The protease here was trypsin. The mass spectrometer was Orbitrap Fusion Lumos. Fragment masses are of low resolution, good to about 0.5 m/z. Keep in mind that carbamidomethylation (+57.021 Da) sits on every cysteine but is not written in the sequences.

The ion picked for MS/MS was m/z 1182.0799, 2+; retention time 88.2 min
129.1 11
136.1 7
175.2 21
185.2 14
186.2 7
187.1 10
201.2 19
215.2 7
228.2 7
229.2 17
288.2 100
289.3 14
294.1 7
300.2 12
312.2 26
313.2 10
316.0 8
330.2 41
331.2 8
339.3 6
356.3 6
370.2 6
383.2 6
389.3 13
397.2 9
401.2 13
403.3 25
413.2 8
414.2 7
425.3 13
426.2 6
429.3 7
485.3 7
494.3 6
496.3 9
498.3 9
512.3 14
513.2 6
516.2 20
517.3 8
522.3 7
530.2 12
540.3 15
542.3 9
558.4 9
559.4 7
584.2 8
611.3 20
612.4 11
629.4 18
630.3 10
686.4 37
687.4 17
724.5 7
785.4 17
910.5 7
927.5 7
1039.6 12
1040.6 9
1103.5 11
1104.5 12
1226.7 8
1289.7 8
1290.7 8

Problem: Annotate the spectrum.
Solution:
* 288.2 = y2
* 330.2 = b3
* 686.4 = y6
* 312.2 = b3-H2O
* 403.3 = y3
* 175.2 = y1
* 611.3 = b6-H2O
* 516.2 = y4
* 201.2 = a2
* 629.4 = y5 or b6
* 785.4 = y7
* 229.2 = b2
* 687.4 = y6 isotope
* 540.3 = b5-H2O
* 425.3 = b4-H2O
* 530.2 = a5
* 498.3 = y4-H2O
* 558.4 = b5
* 1289.7 = y12
* 1290.7 = y12 isotope
* 517.3 = y4 isotope
* 910.5 = b9-NH3
* 927.5 = b9
* 724.5 = b7-H2O

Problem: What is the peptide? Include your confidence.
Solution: EVTLDALNAM(+15.99)GEGNM(+15.99)VGLLDIR
Assignment confidence: 99%